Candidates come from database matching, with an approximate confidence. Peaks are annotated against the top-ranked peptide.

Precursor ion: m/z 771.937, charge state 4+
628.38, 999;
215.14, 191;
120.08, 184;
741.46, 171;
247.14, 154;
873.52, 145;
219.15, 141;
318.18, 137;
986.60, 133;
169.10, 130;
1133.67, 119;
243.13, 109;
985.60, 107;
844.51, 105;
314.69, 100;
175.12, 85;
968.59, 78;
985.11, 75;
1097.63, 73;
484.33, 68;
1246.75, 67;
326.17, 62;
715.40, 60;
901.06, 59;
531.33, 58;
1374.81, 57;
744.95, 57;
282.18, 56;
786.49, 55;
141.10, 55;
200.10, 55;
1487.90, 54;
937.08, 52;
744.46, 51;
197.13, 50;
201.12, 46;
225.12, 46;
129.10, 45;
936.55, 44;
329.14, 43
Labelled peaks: 175.12 y1, 531.33 y5, 628.38 y6, 314.69 y6^2, 741.46 y7, 968.59 y9, 1097.63 y10, 247.14 b2, 318.18 b3, 715.40 b14-H2O^2, 219.15 a2, 197.13 int(PV), 200.10 int(AQ), 201.12 int(VT), 329.14 int(AQE), 120.08 imm F
Top candidate: VFALGKPVTFTAQSIAQEVENLIPSGLVR
Confidence: strong, 90%
Modified residues: none; Chemical formula: C141H230N36O41; Monoisotopic mass: 3083.7019 Da
Looks chimeric with: ELTPAITVLQLFLSSSKPVLR/3 at m/z 771.46, with 243.13 b2, 786.49 y7, 873.52 y8, 986.60 y9, 1133.67 y10, 1246.75 y11, 1374.81 y12, 1487.90 y13

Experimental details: Proteolysis: trypsin. Fragmented using HCD.